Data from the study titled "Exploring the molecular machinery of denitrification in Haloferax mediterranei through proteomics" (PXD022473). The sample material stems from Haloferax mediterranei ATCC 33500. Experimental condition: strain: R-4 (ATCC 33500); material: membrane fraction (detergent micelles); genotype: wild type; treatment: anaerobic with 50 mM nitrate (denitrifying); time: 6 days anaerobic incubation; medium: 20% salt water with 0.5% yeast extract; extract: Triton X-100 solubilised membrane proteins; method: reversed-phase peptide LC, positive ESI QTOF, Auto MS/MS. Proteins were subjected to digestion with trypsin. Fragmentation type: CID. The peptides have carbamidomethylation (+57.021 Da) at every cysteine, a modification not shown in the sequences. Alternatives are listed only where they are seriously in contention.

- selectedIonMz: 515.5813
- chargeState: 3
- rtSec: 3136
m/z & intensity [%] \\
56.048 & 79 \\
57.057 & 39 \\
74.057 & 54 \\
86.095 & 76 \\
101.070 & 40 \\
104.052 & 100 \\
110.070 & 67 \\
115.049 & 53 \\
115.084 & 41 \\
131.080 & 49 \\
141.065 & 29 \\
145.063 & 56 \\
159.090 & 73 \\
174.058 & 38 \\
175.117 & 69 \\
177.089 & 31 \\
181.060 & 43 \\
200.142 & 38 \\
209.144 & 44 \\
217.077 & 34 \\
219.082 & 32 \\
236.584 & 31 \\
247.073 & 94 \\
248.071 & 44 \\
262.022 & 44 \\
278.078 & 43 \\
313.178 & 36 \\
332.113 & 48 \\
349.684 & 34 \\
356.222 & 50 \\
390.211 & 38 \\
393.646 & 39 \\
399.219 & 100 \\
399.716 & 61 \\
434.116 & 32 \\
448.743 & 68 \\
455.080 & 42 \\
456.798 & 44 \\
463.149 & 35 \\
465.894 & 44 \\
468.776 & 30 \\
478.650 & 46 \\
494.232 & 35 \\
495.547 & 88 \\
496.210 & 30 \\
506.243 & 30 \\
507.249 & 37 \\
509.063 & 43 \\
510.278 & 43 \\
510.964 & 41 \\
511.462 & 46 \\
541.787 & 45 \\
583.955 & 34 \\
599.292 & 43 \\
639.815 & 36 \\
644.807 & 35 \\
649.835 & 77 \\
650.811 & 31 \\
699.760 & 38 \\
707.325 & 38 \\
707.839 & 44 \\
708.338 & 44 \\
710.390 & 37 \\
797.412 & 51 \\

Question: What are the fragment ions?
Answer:
| m/z | ion |
|---|---|
| 104.05 | imm M |
| 110.07 | imm H |
| 159.09 | imm W |
| 175.12 | y1 |
| 219.08 | a2 |
| 247.07 | b2 |
| 390.21 | y7-H2O++ |
| 399.22 | y7++ |
| 448.74 | y8++ |
| 463.15 | b4 |
| 510.28 | y4 |
| 541.79 | y9++ |
| 599.29 | y10++ |
| 649.84 | y11++ |
| 707.33 | y12++ |
| 710.39 | y6 |
| 797.41 | y7 |

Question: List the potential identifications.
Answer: MDTDWVSTVHPTR
Conf.: 0.99